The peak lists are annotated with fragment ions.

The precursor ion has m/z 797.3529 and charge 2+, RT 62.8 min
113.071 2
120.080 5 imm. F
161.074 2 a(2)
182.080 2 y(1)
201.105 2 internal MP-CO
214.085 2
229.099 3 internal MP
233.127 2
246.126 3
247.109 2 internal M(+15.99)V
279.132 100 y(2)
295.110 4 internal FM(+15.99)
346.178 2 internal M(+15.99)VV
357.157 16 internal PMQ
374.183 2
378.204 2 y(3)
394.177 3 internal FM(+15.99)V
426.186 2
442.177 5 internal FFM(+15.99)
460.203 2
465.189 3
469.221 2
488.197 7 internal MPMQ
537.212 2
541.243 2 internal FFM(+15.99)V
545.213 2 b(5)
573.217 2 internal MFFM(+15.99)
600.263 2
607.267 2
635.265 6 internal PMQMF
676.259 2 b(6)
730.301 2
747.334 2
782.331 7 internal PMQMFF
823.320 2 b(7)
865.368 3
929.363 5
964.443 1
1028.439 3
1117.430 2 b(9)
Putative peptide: GMPMQMFFM(+15.99)VVPY - firm
Calculated mass: 1592.6900 Da | Precursor error: +0.8 ppm | Explained intensity: 81% | Order not shown by the fragments: G1-Q5, F8-M9

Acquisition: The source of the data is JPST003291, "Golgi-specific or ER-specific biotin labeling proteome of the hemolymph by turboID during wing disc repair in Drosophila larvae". Derived from Drosophila melanogaster. Sample conditions: material: larval hemolymph; genotype: fat body Mgat2-V5-TurboID (Golgi-targeted); treatment: wing disc ablation. Protease used: trypsin. Setup: Q Exactive, HCD.